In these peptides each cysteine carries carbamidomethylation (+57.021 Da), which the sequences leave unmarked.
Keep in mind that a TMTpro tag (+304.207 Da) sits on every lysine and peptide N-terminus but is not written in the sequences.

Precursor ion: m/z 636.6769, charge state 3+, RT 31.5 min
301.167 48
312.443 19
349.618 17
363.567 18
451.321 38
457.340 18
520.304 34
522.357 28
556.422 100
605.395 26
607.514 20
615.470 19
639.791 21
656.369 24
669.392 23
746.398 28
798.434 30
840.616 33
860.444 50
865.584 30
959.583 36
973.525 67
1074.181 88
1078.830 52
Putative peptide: NTPENLHEM[Oxidation]AK
Probability: 99%
Competing matches: none
Mods: oxidation on M9 | Precursor error: +1.1 ppm | Explained intensity: 37% | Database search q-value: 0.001 | Protein: Endoribonuclease LACTB2 (LACTB2, Q53H82) | Location: 248-258 | Precursor neutral mass: 1907.009 Da
Interpreted peaks: 451.321 = y1 | 522.357 = y2 | 669.392 = y3 | 798.434 = y4 | 520.304 = b2 | 746.398 = b4 | 860.444 = b5 | 973.525 = b6 | 605.395 = y3-CH4SO

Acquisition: Species sampled: Homo sapiens. Sample conditions: run type: fraction series; extract: whole proteome (no phospho-enrichment); tmt channels: vehicle (DMSO) or ALK inhibitor (AL1), monoculture or coculture with fibroblasts, 4 replicates each; fraction: 09. The enzyme used for digestion was trypsin. The data come from Q Exactive.